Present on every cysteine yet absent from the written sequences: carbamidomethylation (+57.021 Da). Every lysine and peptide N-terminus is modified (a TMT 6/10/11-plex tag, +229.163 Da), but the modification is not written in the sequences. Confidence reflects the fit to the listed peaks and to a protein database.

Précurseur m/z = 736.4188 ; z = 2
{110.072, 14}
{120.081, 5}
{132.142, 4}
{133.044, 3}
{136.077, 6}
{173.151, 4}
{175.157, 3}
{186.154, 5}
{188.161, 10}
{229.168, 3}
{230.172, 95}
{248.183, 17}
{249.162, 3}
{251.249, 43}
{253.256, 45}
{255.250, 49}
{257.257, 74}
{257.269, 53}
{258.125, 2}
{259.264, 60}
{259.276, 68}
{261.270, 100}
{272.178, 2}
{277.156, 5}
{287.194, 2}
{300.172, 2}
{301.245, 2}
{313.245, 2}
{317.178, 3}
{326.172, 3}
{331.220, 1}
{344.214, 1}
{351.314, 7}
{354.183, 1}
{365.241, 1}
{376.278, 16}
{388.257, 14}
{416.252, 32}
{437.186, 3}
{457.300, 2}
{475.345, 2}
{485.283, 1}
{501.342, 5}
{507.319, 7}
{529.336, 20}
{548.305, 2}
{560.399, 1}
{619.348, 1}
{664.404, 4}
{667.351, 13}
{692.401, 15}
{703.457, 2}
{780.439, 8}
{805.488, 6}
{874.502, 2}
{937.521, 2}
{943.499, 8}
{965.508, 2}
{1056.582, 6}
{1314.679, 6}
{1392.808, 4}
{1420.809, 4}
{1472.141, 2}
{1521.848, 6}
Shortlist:
1. WLYLCMK, probability 0.99
Molecular formula: C64[13C]8H112N12[15N]2O14S2
Mass error: +6.6 ppm
Intensity explained: 29%
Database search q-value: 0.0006
Order not shown by the fragments: none
Peak labels:
230.17: whole tag
416.25: b1
529.34: b2
376.28: y1
692.40: b3
388.26: a1
667.35: y3
943.50: y5
780.44: y4
507.32: y2
1056.58: y6
136.08: immonium Y
805.49: b4
501.34: a2
664.40: a3
133.04: immonium C(cam)
937.52: a5
965.51: b5

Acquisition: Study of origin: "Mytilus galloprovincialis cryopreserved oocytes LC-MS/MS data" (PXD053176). Taxon: Mytilus galloprovincialis. Experimental condition: material: oocytes; multiplexed conditions: seawater control, DMSO 1.5 M, ethylene glycol 1.5 M, each cryoprotectant with flash freezing or monitored slow freezing; fraction: 8. The protease here was trypsin. For these measurements the instrument was LTQ Orbitrap Elite.